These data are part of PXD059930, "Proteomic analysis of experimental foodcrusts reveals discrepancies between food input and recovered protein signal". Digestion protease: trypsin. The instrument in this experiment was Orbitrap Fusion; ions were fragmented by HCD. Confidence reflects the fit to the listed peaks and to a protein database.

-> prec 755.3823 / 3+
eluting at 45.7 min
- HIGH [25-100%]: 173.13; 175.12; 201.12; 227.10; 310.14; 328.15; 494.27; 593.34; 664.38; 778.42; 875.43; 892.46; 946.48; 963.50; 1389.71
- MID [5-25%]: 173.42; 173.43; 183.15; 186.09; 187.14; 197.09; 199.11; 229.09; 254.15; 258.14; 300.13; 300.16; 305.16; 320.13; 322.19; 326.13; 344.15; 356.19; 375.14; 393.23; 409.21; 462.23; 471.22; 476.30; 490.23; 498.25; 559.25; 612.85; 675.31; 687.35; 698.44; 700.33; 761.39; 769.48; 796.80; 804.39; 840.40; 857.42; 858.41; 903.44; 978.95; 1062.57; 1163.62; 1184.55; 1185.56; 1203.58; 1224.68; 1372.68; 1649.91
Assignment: SIGFDGLNAPETVANNAVTAFR
Assignment confidence: very high, 99%
Modified residues: none
Monoisotopic mass: 2263.1233 Da
Precursor error: +0.8 ppm
Bonds covered: 15 of 21
Protein match: chitinase (Ch4, Q9XFW7)
Residues: 180-201
Species: Beta vulgaris
Measured neutral mass: 2263.125 Da
Order taken from the database: S1-I2, F4-N8, P10-E11
Ion assignments: {"a2": 173.13, "y1": 175.12, "int NA": 186.09, "int PE-CO": 199.11, "b2": 201.12, "int PE": 227.10, "int NN": 229.09, "b3": 258.14, "int ANN": 300.13, "y2-NH3": 305.16, "int PET-H2O": 310.14, "int GFD": 320.13, "y2": 322.19, "int PET": 328.15, "int GLNA": 356.19, "y3": 393.23, "y4": 494.27, "int PETVA": 498.25, "b6-H2O": 559.25, "y5": 593.34, "y6": 664.38, "y7-NH3": 761.39, "y7": 778.42, "b8": 804.39, "b9-H2O": 857.42, "b9-NH3": 858.41, "b9": 875.43, "y8": 892.46, "y9-NH3": 946.48, "y9": 963.50, "y10": 1062.57, "y11": 1163.62, "b12-H2O": 1184.55, "b12-H2O 13C": 1185.56, "b14": 1372.68, "y13": 1389.71}